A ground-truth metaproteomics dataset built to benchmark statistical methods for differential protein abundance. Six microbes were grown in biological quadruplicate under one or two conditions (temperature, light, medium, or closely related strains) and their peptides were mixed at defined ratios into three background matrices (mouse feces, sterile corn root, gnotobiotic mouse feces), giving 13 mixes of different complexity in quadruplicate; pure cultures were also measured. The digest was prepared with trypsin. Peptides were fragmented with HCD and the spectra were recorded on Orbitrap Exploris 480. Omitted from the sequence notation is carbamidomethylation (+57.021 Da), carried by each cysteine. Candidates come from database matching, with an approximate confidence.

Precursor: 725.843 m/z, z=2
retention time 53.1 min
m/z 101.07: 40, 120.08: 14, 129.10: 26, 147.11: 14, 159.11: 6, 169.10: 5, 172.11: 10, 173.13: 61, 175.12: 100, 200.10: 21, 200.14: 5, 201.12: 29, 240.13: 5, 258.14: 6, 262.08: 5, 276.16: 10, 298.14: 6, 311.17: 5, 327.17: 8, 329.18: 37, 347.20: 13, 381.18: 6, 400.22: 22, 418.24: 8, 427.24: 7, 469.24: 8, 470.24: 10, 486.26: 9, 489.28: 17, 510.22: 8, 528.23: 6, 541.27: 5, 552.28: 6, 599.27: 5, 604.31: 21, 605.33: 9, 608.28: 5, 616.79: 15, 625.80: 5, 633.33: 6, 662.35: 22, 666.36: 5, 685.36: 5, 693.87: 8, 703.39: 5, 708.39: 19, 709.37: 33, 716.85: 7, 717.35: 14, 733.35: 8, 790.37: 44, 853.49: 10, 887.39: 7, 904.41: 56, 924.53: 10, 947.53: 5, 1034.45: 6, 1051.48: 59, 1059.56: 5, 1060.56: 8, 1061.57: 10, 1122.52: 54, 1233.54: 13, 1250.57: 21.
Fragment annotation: y1 at 175.12, y4 at 418.24, y5 at 489.28, y7 at 733.35, y8 at 790.37, y9 at 904.41, y10 at 1051.48, y11 at 1122.52, y12 at 1250.57, y12(2+) at 625.80, b2 at 201.12, b3 at 329.18, b4 at 400.22, y9-NH3 at 887.39, y10-NH3 at 1034.45, y12-NH3 at 1233.54, y12-H2O(2+) at 616.79, b3-H2O at 311.17, a2 at 173.13, int(QA-CO) at 172.11, int(QA) at 200.10, Q immonium at 101.07, F immonium at 120.08
Candidate peptides:
1. TVQAFNGEDAAATR 90%
Modifications: none; Monoisotopic mass: 1449.6848 Da; Matched intensity: 63%; Cleavages seen: 9 of 13; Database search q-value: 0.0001; Precursor neutral mass: 1449.671 Da